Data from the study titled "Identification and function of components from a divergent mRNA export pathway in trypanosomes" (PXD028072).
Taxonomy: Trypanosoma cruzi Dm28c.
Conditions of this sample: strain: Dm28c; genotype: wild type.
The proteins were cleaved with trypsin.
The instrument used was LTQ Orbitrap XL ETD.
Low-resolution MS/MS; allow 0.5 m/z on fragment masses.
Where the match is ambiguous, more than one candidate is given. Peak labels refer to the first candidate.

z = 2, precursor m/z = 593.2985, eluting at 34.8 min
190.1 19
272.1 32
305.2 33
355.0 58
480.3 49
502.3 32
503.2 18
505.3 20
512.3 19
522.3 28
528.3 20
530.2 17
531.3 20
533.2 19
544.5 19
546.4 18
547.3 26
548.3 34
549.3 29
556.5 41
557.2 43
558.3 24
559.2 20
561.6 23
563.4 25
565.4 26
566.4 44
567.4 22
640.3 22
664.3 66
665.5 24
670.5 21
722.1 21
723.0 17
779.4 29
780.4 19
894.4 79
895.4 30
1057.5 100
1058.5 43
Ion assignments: 480.3: y4+, 664.3: y6+ +AI, 779.4: y7+ +D, 894.4: y8+ +D, 1057.5: y9+ +Y, 522.3: b4+, 505.3: b4-NH3+, 665.5: y6+ 13C, 895.4: y8+ 13C, 1058.5: y9+ 13C
Leading candidate: KYDDAIAYAR
Match confidence: 0.99
Modified residues: none
Intensity explained: 37%
Bonds covered: 5 of 9
Observed mass: 1184.582 Da
Order not shown by the fragments: A5-I6, A7-R10